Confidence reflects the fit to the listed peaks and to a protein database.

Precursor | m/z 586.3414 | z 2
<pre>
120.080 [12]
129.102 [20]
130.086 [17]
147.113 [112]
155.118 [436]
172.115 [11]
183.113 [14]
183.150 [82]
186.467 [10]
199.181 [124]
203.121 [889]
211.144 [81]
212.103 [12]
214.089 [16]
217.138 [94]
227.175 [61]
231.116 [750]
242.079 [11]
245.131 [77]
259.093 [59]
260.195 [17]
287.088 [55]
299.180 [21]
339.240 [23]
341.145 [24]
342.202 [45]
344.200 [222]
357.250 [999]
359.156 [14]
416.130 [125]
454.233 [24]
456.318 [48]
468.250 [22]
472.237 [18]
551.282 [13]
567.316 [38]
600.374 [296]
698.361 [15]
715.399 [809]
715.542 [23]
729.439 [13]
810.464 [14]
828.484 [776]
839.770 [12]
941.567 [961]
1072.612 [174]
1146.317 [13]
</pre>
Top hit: VMLLDGSVPIK (confidence 99%)
Matched intensity: 87%
Cleavages seen: 9 of 10
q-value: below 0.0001
Observed mass: 1170.668 Da
Residues whose order the peaks leave open: G6-S7
Explained peaks: {"y1-H2O": 129.102, "y1-NH3": 130.086, "y1": 147.113, "PI-CO internal": 183.150, "LL-CO internal": 199.181, "a2": 203.121, "PI internal": 211.144, "ML-CO internal": 217.138, "LL internal": 227.175, "b2": 231.116, "ML internal": 245.131, "y2": 260.195, "y3-H2O": 339.240, "LLD internal": 342.202, "b3": 344.200, "y3": 357.250, "DGSV internal": 359.156, "y4": 456.318, "y6": 600.374, "b7-H2O": 698.361, "y7": 715.399, "y8": 828.484, "y9": 941.567, "y10": 1072.612}

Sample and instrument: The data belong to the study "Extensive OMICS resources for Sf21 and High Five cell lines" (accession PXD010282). The study's record names Spodoptera frugiperda and Trichoplusia ni. Experimental condition: strain: High Five; material: cells; extract: tryptic peptides, high pH reversed-phase prefractionated; method: MaxQuant Andromeda peak list, HCD FTMS. The enzyme used for digestion was trypsin. Peaks come from MaxQuant's processed lists, in which most multiply charged fragments are given as 1+.